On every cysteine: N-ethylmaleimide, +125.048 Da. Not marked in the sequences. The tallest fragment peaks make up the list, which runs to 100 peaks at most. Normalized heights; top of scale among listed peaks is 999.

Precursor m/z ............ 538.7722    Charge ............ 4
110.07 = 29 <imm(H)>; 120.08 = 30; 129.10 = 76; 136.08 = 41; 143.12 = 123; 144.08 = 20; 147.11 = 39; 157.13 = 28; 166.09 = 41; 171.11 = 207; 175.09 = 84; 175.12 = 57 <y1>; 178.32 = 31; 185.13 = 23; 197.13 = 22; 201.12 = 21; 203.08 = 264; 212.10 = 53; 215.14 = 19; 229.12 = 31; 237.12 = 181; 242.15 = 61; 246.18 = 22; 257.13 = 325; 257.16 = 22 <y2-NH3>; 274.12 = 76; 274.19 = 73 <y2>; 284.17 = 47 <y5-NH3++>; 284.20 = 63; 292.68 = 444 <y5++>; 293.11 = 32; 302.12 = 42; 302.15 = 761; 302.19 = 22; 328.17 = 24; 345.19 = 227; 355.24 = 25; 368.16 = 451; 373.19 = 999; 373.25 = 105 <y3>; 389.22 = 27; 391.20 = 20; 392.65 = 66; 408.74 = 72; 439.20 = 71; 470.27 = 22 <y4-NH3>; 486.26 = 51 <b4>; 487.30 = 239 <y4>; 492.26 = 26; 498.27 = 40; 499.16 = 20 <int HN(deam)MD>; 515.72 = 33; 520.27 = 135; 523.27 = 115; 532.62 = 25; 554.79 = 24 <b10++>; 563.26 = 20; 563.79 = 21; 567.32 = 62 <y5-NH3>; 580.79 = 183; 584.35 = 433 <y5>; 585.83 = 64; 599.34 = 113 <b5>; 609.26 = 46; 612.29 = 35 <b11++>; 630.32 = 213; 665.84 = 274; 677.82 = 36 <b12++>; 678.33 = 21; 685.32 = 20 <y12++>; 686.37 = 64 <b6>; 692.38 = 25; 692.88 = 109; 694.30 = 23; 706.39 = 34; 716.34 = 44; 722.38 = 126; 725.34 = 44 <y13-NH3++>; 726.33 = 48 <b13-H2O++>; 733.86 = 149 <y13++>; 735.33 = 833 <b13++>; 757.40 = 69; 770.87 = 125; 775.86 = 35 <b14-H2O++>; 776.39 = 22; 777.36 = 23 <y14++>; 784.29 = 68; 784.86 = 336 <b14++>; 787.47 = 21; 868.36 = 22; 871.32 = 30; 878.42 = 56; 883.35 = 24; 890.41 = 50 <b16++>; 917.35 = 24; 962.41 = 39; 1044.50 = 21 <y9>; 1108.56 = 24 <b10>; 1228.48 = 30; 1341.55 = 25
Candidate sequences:
- KLEDLSPSTHN(deam)MDVPNVVR | 98%
Mods: deamidation on N11
Molecular formula: C91H150N26O32S
Backbone bonds with an ion: 13 of 18
Neutral mass: 2151.060 Da

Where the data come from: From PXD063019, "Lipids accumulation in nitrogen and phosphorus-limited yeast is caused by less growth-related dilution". The study covers Yarrowia lipolytica and Rhodotorula toruloides. Experimental condition: strain: IFO0880; material: cells; method: label-free data-dependent acquisition, Orbitrap Fusion Lumos. The digesting enzyme was trypsin. The peptide ions were fragmented by HCD.